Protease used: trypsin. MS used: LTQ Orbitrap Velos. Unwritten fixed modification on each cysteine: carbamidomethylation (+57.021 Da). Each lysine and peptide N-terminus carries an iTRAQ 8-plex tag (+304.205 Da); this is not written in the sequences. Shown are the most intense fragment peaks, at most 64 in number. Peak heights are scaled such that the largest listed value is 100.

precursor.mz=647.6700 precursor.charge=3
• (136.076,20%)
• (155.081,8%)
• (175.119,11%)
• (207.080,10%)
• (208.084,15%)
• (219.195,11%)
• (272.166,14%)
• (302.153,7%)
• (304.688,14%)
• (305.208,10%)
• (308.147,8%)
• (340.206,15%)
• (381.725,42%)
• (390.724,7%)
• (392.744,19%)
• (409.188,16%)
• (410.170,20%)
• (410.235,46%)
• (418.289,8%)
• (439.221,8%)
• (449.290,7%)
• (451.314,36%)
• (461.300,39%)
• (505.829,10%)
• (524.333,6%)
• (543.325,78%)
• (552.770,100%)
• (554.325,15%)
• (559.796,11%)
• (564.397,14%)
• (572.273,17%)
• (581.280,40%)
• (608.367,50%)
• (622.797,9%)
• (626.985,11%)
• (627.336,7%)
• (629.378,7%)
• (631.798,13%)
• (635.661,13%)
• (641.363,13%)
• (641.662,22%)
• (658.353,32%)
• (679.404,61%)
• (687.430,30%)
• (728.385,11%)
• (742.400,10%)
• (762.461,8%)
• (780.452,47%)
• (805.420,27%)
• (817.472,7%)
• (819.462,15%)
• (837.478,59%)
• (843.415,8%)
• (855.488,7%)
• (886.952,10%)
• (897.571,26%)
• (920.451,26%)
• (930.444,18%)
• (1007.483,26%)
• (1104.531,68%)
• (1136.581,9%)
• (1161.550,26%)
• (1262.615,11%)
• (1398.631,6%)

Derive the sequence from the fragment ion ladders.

The neutral mass calculated from the precursor m/z 647.6700 and charge 3+ is 1939.988 Da.

y ladder (C-terminus first), start = water + proton (19.018):
y1 175.119: +156.101 = R
y? 543.325: +368.206 = unidentified residues
y? 658.353: +115.028 = D
y? 805.420: +147.067 = F
y? 920.451: +115.031 = D
y? 1007.483: +87.032 = S
y? 1104.531: +97.048 = P
y? 1161.550: +57.019 = G
y? 1262.615: +101.065 = T
MH+ exceeds the last y ion by 678.38, corresponding to unidentified residues

b ions read from the N-terminal end; the starting point is a proton (1.007):
b? 461.300: +460.293 = maybe R, or G + V, after taking off the terminal +304.21; order not shown
b? 608.367: +147.067 = F
b? 679.404: +71.037 = A
b? 780.452: +101.048 = T
b? 837.478: +57.026 = G
b? 1136.581: +299.103 = unidentified residues

Combined: <460.293>FATGPSDFD<368.206>R. These steps give only the mass of each gap.

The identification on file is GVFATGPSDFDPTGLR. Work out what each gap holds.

460.293: (itraq8)-GV, 460.295 by calculation
368.206: PTGL, 368.206 by calculation
The peptide's calculated mass is 1939.995 Da.

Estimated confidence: 99%
Ions assigned: y10(2+) at 552.77, y5 at 543.33, y10 at 1104.53, b4 at 679.40, b6 at 837.48, b3 at 608.37, b5 at 780.45, y11(2+) at 581.28, b2 at 461.30, y6 at 658.35, y7 at 805.42, y8 at 920.45, y9 at 1007.48, y11 at 1161.55, prec-H2O(3+) at 641.66, y11-H2O(2+) at 572.27, b6-H2O at 819.46, y5(2+) at 272.17, y12(2+) at 631.80, y12 at 1262.62, y1 at 175.12, y12-H2O(2+) at 622.80, b9 at 1136.58, internal-GP at 155.08